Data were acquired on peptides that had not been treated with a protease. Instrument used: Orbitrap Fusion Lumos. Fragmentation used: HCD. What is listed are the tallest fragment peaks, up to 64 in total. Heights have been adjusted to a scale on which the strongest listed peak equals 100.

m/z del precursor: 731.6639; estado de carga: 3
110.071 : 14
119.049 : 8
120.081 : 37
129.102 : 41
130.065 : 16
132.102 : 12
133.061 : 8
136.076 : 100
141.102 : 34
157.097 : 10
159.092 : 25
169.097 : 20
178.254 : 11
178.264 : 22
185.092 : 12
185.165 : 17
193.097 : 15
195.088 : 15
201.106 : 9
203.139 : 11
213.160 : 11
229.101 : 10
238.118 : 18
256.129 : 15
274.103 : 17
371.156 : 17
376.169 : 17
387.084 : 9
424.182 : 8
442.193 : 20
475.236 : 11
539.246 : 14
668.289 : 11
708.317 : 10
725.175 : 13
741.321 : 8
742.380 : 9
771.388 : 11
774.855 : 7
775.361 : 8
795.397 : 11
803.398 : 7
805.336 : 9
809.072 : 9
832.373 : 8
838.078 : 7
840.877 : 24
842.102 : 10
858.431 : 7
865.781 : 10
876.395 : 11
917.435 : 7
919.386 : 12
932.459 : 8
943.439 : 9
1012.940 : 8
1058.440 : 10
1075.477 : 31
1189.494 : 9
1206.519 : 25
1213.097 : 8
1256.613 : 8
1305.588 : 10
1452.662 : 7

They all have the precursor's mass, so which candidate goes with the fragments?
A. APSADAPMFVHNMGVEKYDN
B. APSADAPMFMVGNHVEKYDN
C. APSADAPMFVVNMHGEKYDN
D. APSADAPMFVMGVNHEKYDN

Result: D, APSADAPMFVMGVNHEKYDN. A count of matched b and y ions gives 13 for A, 13 for B, 13 for C and 15 for D.

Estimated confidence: 99%
Fragment ions: imm H at 110.071 | imm F at 120.081 | int(GV-CO) at 129.102 | y1 at 133.061 | imm Y at 136.076 | a2 at 141.102 | int(GV) at 157.097 | b2 at 169.097 | int(PS) at 185.092 | int(PM-CO) at 201.106 | int(PM) at 229.101 | b3-H2O at 238.118 | b3 at 256.129 | int(SAD) at 274.103 | int(PSAD) at 371.156 | int(PMF) at 376.169 | b5-H2O at 424.182 | b5 at 442.193 | int(PMFV) at 475.236 | y4 at 539.246 | y5 at 668.289 | b8 at 741.321 | y14-NH3^2 at 832.373 | y14^2 at 840.877 | y15^2 at 876.395 | y7 at 919.386 | y18^2 at 1012.940 | y9 at 1075.477 | y10-NH3 at 1189.494 | y10 at 1206.519 | y11 at 1305.588 | y12 at 1452.662